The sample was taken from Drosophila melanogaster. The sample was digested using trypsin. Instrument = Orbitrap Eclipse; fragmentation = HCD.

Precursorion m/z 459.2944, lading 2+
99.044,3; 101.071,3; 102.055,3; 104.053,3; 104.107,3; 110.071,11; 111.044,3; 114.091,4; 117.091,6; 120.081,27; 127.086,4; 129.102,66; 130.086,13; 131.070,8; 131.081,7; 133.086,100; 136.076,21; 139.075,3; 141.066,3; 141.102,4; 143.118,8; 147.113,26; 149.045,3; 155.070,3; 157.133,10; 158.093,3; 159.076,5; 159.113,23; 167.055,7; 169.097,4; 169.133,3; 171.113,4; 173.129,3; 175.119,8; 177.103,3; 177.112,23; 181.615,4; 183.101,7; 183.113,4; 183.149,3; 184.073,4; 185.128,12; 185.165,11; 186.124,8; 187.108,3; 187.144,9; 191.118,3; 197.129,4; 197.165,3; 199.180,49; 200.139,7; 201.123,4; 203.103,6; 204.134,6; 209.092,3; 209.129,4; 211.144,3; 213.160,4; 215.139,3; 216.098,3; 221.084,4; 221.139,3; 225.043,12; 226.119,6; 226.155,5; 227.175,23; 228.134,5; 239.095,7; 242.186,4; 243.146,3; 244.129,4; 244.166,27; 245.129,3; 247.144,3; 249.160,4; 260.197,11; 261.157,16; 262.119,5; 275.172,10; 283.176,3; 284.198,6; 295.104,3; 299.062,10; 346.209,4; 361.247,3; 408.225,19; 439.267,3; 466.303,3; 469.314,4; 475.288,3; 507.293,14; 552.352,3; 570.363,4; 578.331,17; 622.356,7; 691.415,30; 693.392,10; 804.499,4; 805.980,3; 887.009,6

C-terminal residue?
Lysine, written K.

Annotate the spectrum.
y1 = 147.113, y2 = 261.157, y3 = 408.225, y4 = 507.293, y5 = 578.331, y6 = 691.415, y6++ = 346.209, y7 = 804.499, b2 = 227.175, y1-H2O = 129.102, y1-NH3 = 130.086, y2-H2O = 243.146, y2-NH3 = 244.129, a2 = 199.180, internal LAV = 284.198, immonium F = 120.081

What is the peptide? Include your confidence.
LLLAVFNK
Posterior probability: 99%

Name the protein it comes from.
Actin-histidine N-methyltransferase (Setd3, Q9W3U1), residues 483 to 490.

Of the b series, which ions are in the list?
b2.